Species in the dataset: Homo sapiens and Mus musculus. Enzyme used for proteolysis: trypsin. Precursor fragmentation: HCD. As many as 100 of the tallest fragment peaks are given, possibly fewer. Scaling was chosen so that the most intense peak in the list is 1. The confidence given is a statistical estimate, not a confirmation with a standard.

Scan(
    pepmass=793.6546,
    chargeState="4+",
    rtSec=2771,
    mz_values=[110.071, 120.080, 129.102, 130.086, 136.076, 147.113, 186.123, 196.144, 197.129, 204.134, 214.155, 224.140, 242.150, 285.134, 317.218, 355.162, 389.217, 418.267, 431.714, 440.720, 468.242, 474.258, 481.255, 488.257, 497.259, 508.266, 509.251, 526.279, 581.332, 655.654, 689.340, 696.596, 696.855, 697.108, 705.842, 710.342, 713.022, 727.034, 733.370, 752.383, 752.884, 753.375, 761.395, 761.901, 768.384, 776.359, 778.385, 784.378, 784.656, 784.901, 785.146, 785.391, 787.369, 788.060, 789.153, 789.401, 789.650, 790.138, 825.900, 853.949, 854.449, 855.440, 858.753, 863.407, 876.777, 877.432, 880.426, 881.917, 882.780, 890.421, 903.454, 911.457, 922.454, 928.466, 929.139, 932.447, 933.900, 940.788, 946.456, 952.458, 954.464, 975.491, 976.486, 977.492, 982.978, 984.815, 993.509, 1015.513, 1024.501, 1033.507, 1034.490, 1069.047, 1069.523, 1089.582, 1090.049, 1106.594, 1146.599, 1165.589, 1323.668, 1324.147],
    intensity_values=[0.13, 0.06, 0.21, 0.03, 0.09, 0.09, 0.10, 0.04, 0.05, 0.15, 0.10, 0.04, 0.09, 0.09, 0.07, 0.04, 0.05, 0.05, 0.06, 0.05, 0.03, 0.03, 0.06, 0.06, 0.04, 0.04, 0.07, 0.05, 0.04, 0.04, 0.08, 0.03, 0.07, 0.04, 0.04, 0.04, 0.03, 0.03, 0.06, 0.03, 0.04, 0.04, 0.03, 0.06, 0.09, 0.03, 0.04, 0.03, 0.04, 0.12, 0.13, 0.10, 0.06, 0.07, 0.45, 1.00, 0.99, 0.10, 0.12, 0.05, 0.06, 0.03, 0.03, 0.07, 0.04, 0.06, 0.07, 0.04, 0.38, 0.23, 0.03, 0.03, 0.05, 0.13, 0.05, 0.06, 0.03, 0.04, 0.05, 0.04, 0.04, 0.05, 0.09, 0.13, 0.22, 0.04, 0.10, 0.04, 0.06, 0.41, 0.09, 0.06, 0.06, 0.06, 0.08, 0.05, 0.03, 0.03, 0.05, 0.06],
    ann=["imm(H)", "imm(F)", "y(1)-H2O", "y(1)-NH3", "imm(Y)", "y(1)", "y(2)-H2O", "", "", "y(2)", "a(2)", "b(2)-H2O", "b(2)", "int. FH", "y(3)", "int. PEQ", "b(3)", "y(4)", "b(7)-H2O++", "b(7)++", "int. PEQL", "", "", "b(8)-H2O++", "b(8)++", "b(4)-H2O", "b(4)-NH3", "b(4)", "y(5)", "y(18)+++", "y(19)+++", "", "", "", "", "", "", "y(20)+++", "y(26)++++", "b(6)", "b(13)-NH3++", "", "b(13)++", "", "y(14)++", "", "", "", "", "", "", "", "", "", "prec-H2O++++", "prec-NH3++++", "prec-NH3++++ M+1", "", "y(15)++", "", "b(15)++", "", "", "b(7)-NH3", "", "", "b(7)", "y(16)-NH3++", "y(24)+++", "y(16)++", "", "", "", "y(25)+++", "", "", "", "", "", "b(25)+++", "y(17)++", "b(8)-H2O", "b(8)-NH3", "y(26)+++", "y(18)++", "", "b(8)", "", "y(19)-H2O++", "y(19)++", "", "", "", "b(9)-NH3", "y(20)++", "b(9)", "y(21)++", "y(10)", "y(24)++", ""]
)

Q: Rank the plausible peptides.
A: QLFHPEQLITGKEDAANNYARGHYTIGK
P(correct): 0.99